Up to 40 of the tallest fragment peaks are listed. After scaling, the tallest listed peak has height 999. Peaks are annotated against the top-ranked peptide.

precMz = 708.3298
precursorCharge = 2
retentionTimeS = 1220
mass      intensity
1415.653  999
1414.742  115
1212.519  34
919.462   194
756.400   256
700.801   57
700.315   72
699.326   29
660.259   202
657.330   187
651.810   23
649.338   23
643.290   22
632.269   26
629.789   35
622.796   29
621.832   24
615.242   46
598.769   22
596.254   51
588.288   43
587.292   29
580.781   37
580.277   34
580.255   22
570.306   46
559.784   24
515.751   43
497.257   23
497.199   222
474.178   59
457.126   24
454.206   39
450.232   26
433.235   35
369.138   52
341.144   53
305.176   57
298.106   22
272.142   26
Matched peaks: y3 +TGK = 305.176, y5 +GA = 433.235, y6 +H = 570.306, y7 +S = 657.330, y8 +V = 756.400, y9 +Y = 919.462, y11(2+) +AQ = 559.784, y12(2+) +G = 588.288, b3 +(pyro)-QEG = 298.106, b4 +A = 369.138, b5 +Q = 497.199, b6 +Y = 660.259, b12 = 1212.519, y10-NH3(2+) = 515.751, a4 = 341.144, a6 = 632.269, prec-H2O(2+) = 699.326, prec = 1415.653
Candidates, best first:
1) (pyro)-QEGAQYVSHGATGK: 99%
Chemical formula: C60H90N18O22; Calculated monoisotopic mass: 1414.6477 Da; Intensity explained: 75%; Bond coverage: 10 of 13; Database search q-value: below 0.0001; Measured neutral mass: 1414.645 Da; Order not shown by the fragments: Q1-E2, G10-A11, G13-K14

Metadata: Digested with trypsin. Source instrument: timsTOF Pro.